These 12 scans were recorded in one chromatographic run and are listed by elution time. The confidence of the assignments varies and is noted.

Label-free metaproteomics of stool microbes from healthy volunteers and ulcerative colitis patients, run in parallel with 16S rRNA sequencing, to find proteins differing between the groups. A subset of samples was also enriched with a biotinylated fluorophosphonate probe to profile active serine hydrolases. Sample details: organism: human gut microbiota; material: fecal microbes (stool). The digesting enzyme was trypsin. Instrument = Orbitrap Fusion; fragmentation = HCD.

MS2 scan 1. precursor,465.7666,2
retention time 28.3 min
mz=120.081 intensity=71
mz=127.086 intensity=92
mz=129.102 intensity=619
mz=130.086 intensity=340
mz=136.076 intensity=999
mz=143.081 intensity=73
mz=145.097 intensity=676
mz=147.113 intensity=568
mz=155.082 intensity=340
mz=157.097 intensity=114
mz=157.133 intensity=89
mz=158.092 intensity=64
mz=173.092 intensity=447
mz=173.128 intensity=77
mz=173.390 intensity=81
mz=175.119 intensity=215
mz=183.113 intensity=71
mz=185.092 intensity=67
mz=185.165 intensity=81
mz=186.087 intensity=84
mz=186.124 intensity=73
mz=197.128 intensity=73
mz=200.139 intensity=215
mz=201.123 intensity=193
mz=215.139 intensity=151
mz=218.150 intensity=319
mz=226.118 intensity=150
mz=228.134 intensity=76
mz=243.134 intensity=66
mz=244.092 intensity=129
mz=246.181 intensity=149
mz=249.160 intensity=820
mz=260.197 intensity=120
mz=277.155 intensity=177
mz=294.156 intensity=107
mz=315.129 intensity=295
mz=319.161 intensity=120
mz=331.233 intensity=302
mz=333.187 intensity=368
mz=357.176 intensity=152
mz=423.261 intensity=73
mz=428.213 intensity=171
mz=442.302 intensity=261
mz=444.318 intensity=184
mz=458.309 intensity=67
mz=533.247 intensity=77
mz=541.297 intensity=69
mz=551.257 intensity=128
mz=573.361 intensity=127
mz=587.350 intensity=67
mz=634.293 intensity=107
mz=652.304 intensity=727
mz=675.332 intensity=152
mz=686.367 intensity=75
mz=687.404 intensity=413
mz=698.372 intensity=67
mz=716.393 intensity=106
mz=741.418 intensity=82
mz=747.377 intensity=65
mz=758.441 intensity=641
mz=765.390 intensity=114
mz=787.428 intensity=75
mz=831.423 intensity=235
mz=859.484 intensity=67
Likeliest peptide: ATANEILAK, 99%
Peak assignments: a2 145.097; y7 758.441; y1-18 129.102; y1 147.113; b2 173.092; y6 687.404; b2-18 155.082; y1-17 130.086; y2 218.150; y3 331.233; internal ANE 315.129; y2-18 200.139; y2-17 201.123; y4 444.318; internal ANEI 428.213; internal NEI 357.176; b3-18 226.118; y5 573.361; y7-17 741.418; y8 859.484

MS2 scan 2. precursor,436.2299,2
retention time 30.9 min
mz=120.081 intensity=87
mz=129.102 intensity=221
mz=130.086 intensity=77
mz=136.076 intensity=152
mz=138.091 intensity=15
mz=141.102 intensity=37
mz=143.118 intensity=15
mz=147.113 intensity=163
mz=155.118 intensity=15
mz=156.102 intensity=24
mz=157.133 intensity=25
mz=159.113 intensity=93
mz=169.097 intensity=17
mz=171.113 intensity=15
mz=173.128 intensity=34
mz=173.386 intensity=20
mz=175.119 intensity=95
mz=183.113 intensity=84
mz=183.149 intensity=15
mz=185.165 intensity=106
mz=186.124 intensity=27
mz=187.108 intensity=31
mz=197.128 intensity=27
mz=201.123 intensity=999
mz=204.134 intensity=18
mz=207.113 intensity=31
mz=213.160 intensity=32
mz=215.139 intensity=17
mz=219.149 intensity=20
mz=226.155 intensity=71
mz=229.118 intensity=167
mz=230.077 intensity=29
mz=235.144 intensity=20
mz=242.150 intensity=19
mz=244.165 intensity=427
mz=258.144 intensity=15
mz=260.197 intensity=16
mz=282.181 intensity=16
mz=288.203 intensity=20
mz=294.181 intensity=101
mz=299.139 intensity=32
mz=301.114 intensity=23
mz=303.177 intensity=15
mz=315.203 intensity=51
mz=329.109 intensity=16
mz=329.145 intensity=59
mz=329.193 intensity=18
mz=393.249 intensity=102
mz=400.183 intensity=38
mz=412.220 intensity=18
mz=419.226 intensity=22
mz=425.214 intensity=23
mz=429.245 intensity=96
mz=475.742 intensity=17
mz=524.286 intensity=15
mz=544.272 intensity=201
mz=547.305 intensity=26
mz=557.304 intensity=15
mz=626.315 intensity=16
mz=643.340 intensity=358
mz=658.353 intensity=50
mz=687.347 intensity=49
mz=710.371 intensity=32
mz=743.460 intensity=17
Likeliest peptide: EVVDNAPK, 95%
Peak assignments: a2 201.123; y2 244.165; y6 643.340; y1-18 129.102; y5 544.272; b2 229.118; y1 147.113; y4 429.245; y1-17 130.086; y2-18 226.155; internal VDN 329.145; y3 315.203; internal VDNA 400.183; internal AP-28 141.102; internal DN 230.077; internal DNA 301.114; y4-17 412.220; internal AP 169.097; y6-17 626.315

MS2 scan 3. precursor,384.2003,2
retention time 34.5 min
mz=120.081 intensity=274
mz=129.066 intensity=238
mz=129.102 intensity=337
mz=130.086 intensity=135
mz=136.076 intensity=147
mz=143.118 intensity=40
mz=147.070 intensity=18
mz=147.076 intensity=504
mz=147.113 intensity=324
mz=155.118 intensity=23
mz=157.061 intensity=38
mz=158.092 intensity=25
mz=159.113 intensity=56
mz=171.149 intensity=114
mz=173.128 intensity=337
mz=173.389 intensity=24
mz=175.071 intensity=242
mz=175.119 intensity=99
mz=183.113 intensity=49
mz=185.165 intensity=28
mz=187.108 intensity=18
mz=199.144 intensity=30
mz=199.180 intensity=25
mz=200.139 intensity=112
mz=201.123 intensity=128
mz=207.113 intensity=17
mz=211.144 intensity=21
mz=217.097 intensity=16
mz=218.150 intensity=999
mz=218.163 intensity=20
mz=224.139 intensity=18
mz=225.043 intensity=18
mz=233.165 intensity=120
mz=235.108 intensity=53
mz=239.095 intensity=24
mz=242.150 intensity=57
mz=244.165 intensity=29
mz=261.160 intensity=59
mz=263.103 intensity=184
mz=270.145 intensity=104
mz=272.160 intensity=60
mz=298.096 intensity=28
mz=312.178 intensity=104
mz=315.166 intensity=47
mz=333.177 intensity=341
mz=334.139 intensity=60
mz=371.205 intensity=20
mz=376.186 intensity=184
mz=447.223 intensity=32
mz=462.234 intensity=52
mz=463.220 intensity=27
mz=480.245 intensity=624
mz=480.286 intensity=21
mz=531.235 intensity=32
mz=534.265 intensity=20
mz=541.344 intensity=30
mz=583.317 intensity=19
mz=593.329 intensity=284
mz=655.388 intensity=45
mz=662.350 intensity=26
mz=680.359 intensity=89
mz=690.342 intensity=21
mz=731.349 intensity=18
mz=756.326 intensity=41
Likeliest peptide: SSIFDAK, 95%
Peak assignments: y2 218.150; y4 480.245; a2 147.076; y3 333.177; y1-18 129.102; y1 147.113; y5 593.329; Imm-F 120.081; b2 175.071; internal IFD 376.186; internal FD 263.103; y1-17 130.086; y2-17 201.123; internal IF-28 233.165; y2-18 200.139; b3-18 270.145; y6 680.359; internal FDA 334.139; internal IF 261.160; internal FD-28 235.108; y4-18 462.234; y3-18 315.166; b2-18 157.061; internal IFDA 447.223; y4-17 463.220; y6-18 662.350

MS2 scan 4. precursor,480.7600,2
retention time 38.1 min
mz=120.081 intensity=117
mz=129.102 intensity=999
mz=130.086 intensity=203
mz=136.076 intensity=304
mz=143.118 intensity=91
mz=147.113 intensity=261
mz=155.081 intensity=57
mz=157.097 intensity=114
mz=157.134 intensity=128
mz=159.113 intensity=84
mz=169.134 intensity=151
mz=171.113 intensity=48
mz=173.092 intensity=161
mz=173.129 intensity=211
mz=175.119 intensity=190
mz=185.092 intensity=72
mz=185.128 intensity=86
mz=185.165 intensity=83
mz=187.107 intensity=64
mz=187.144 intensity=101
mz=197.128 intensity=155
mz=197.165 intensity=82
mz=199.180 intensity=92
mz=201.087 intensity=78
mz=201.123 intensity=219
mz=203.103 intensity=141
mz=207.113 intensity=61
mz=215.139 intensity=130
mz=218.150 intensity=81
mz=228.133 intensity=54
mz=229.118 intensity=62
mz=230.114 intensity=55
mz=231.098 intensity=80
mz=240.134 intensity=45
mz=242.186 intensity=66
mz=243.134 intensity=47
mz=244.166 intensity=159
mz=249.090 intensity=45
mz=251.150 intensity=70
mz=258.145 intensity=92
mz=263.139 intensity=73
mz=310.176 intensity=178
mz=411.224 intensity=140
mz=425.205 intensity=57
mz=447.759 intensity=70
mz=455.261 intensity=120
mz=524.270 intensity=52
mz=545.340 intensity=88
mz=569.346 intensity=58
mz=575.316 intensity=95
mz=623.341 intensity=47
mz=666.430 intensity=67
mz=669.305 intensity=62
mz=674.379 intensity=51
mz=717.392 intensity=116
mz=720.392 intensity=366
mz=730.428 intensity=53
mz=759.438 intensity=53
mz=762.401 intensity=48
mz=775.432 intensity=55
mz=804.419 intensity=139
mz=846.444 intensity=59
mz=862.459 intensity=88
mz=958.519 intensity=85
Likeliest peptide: no confident match

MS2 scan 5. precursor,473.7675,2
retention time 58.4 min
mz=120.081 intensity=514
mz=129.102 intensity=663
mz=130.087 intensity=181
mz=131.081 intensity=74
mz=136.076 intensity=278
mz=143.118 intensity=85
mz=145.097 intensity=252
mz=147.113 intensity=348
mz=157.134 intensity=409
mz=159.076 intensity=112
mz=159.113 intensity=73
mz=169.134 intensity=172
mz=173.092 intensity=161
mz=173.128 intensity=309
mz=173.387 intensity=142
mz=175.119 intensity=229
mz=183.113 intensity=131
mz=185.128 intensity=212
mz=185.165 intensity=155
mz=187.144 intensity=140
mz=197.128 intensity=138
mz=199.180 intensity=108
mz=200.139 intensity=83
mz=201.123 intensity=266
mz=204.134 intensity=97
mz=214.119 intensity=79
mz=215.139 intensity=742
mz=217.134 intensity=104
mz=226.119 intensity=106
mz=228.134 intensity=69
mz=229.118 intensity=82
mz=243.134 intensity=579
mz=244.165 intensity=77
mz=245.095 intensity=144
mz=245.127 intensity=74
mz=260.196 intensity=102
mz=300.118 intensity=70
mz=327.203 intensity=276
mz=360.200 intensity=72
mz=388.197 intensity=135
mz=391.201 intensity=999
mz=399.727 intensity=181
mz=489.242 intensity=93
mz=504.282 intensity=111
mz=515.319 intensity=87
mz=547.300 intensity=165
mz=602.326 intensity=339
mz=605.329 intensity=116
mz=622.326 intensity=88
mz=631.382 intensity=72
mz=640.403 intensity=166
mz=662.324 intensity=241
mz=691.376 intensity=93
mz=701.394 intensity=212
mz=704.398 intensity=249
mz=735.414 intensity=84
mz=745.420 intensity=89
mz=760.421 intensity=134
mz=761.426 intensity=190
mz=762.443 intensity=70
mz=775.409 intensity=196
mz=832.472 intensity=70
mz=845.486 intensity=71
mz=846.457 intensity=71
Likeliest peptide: IEVTIPM[+15.9949]K, 85%
Peak assignments: y3 391.201; a2 215.139; y1-18 129.102; b2 243.134; y1 147.113; y3-64 327.203; y6 704.398; y1-17 130.087; y6-64 640.403; y5 605.329; y4 504.282

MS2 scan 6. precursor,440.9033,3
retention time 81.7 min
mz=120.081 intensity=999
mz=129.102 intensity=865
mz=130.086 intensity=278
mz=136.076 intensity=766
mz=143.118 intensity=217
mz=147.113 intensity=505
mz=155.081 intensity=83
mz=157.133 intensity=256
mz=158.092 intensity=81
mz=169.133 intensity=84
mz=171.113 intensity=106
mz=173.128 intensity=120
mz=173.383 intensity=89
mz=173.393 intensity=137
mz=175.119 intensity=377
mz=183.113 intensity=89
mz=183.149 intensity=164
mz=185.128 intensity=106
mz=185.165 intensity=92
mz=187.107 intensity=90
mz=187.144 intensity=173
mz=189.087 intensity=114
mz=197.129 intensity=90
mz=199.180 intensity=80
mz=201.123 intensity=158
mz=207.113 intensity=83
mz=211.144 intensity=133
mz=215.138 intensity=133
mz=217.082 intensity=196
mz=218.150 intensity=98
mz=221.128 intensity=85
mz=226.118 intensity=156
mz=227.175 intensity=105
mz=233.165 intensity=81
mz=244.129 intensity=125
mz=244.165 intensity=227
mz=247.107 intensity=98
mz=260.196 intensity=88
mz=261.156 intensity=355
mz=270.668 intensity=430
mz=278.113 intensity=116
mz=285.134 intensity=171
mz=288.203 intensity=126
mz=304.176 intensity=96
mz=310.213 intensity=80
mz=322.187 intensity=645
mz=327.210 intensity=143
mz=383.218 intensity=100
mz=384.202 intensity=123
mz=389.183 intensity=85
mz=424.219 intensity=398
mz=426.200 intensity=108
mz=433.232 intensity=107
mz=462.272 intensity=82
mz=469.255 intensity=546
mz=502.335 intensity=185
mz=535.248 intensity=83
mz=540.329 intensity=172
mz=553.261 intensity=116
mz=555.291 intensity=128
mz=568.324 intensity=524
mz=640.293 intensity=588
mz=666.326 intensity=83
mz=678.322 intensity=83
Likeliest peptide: ALHFVISEYNK, 99%
Peak assignments: Imm-F 120.081; y1-18 129.102; Imm-Y 136.076; b3 322.187; y5 640.293; b4 469.255; b5 568.324; y1 147.113; y3 424.219; y2 261.156; y1-17 130.086; a2 157.133; internal SE 217.082; a5 540.329; internal HF 285.134; internal IS 201.123; y2-17 244.129; internal HFV 384.202; internal IS-28 173.128; internal YN 278.113; y4 553.261; internal SE-28 189.087; b2 185.128; b3-18 304.176; internal IS-18 183.113; y4-18 535.248

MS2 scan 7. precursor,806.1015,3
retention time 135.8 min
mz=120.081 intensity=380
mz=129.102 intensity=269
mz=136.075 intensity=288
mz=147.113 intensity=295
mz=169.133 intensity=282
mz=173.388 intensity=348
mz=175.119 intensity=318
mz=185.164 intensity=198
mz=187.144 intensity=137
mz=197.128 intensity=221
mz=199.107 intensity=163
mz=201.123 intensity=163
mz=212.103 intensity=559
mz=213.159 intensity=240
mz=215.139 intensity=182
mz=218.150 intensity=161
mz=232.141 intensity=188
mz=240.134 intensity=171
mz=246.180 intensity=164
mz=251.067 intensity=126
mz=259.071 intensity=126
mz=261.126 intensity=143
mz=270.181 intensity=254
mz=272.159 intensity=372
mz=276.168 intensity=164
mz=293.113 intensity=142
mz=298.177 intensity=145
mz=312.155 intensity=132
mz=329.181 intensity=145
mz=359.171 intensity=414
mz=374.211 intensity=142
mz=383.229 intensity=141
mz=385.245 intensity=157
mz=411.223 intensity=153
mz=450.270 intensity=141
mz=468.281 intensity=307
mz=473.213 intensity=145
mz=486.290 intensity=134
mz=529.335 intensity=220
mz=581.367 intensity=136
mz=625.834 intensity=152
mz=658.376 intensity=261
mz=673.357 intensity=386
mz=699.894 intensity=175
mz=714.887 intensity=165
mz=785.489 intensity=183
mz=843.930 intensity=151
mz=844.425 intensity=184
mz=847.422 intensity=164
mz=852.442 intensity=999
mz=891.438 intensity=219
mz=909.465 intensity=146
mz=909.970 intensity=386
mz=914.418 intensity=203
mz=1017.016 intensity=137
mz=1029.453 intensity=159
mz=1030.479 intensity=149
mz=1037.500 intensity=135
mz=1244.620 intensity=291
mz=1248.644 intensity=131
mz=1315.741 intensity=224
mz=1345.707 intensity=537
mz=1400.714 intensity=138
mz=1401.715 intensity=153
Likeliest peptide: unidentified

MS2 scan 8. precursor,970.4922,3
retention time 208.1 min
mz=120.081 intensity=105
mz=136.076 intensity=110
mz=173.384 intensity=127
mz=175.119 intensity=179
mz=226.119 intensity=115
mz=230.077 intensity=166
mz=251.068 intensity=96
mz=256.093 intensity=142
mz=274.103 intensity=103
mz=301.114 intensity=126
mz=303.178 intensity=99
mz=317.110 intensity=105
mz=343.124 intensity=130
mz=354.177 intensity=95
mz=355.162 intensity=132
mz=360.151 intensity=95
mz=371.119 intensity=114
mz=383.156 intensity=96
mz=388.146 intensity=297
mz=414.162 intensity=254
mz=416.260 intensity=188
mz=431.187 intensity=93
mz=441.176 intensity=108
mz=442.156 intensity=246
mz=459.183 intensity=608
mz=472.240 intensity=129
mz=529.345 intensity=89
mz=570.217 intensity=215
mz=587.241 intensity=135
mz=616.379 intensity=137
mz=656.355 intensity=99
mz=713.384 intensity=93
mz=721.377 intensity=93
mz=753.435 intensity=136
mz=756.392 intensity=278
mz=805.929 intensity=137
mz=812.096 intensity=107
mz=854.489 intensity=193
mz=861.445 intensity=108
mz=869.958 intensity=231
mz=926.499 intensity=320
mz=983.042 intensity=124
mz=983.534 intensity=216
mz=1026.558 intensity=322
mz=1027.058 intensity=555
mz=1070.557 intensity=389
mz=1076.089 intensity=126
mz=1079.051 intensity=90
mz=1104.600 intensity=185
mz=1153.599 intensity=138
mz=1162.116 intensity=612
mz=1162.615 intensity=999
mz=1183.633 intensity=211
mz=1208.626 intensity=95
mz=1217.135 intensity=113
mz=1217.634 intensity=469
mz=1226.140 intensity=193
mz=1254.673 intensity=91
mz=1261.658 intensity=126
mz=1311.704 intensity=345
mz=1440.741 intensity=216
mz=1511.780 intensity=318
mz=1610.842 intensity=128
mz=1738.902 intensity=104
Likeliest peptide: none found

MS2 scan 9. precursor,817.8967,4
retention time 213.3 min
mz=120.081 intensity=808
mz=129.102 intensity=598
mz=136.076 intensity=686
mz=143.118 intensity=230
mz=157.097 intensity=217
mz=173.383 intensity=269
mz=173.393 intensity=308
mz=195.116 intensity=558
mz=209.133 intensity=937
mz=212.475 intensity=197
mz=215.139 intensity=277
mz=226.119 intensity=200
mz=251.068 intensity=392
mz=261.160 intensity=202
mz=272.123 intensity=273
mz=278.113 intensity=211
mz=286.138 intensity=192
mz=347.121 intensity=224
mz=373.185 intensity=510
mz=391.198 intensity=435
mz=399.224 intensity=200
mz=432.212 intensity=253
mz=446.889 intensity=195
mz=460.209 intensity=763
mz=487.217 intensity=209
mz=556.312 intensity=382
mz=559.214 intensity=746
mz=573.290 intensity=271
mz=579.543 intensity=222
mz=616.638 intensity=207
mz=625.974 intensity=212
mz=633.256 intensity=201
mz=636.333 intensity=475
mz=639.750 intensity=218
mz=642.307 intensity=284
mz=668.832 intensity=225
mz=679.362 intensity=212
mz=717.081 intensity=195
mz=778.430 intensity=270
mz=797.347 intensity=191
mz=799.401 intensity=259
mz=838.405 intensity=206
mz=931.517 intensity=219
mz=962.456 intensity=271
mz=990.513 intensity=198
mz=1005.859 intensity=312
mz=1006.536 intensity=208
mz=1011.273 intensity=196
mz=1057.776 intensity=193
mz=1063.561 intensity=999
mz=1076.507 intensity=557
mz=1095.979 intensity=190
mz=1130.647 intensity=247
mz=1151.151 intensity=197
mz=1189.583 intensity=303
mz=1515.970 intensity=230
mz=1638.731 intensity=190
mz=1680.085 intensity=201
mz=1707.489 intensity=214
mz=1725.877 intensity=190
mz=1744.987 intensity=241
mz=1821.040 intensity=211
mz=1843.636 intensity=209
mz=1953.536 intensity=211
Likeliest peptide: none found

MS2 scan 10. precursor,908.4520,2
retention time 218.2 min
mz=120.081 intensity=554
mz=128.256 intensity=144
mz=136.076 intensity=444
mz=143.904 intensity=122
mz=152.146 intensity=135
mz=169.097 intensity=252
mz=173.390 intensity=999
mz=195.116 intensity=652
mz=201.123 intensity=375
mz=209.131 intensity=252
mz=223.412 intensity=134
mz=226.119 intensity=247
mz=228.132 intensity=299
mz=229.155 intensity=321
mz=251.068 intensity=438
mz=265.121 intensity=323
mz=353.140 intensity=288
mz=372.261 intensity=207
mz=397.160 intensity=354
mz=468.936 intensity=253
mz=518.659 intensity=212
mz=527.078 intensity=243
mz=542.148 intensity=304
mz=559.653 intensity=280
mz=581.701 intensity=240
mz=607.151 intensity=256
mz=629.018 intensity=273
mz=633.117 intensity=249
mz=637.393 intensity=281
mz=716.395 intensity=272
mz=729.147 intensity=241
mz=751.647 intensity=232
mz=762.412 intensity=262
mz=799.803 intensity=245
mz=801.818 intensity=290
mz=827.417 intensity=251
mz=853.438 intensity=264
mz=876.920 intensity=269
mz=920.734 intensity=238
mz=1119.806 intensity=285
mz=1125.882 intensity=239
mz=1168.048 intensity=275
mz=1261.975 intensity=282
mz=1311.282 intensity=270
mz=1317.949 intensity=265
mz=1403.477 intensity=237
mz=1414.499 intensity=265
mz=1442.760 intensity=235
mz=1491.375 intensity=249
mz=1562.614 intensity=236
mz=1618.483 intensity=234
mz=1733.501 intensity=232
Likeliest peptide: no reliable match

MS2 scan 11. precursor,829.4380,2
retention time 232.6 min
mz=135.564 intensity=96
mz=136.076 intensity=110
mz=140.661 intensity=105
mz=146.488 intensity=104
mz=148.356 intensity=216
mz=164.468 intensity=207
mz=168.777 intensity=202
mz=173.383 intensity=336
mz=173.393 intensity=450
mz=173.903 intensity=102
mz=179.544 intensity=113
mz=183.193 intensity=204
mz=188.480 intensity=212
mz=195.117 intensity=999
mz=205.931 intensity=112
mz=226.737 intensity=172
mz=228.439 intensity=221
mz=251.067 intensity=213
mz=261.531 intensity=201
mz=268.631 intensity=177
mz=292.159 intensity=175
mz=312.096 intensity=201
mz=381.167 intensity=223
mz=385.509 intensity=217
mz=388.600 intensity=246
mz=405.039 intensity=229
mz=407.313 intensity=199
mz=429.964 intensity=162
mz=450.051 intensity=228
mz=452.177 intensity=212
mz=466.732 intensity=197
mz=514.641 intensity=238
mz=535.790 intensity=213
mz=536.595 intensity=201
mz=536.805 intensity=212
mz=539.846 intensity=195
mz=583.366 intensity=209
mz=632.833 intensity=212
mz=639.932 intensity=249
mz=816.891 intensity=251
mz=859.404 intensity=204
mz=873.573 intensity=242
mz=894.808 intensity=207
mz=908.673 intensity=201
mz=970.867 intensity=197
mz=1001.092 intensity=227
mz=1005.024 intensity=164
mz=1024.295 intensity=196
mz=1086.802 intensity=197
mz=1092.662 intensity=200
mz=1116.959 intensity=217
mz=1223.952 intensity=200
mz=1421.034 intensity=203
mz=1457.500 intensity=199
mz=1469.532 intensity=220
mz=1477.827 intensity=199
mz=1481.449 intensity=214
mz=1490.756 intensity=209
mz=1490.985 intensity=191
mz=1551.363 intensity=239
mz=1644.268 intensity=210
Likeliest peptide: no peptide assigned

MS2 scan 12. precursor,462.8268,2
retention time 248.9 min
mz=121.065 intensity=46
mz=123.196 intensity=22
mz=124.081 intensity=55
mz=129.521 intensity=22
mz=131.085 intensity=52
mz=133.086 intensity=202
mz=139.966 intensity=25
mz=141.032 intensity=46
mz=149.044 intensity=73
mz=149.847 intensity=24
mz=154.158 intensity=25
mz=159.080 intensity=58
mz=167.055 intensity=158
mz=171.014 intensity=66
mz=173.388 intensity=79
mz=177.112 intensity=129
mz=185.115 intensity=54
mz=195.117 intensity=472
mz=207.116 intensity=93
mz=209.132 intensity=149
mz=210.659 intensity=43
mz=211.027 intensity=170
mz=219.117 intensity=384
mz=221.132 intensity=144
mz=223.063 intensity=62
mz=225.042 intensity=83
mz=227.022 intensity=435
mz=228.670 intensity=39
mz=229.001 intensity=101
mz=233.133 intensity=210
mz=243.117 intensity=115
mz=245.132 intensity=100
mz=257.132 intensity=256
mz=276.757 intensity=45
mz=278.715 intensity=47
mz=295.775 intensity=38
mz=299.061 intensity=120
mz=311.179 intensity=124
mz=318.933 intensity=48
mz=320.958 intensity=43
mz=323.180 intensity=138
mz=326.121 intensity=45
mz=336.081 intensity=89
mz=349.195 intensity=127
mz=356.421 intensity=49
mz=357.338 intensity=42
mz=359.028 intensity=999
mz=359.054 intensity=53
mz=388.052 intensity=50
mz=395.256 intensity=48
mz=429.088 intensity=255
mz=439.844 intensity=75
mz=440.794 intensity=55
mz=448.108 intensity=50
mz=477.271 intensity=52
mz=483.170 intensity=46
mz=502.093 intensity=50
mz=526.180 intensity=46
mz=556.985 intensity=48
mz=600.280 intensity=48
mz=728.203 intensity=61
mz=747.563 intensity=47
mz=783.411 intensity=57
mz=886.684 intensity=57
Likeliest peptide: unknown